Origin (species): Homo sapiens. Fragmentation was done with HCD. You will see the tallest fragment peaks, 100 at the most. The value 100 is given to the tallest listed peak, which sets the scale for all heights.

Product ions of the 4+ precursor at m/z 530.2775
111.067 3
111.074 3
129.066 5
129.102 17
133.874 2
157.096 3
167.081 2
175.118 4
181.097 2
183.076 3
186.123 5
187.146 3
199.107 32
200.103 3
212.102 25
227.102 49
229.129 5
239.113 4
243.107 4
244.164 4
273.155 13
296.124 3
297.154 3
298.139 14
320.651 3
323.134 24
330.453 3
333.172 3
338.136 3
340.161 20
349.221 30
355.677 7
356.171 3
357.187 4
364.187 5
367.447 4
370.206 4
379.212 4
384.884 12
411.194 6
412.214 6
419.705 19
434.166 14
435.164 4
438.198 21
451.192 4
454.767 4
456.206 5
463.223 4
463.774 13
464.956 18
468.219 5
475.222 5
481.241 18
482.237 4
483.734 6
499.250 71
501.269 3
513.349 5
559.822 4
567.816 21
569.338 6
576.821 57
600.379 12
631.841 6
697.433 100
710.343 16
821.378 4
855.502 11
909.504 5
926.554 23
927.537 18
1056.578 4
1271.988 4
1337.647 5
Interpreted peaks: 697.433 y6+, 499.250 b5+, 576.821 y11++, 227.102 PE internal, 199.107 TP internal, 349.221 y6++, 212.102 PN internal, 438.198 PEPN internal, 567.816 y11-H2O++, 340.161 PNQ internal, 419.705 b8++, 481.241 b5-H2O+, 129.102 y1-H2O+, 710.343 b7+, 298.139 PEA internal, 463.774 y9++, 273.155 b3+, 600.379 y5+, 384.884 y11+++, 855.502 y8+, 355.677 b7++, 631.841 y12-H2O++, 483.734 b9++, 411.194 b8-NH3++, 129.066 AG internal, 456.206 PEAGT internal, 468.219 PNQQ internal, 186.123 b2+, 909.504 y9-NH3+, 513.349 y4+, 475.222 b9-NH3++, 244.164 y2+, 370.206 b4+, 821.378 b8-NH3+, 243.107 NQ internal, 454.767 y9-H2O++, 181.097 TP-H2O internal
Potential peptides:
1. KGSPEPNQQPEAGTPSLRPK, 0.99
Molecular formula: C90H148N28O31
Error: -2.7 ppm
Intensity explained: 75%
Organism: Homo sapiens
Neutral mass: 2117.081 Da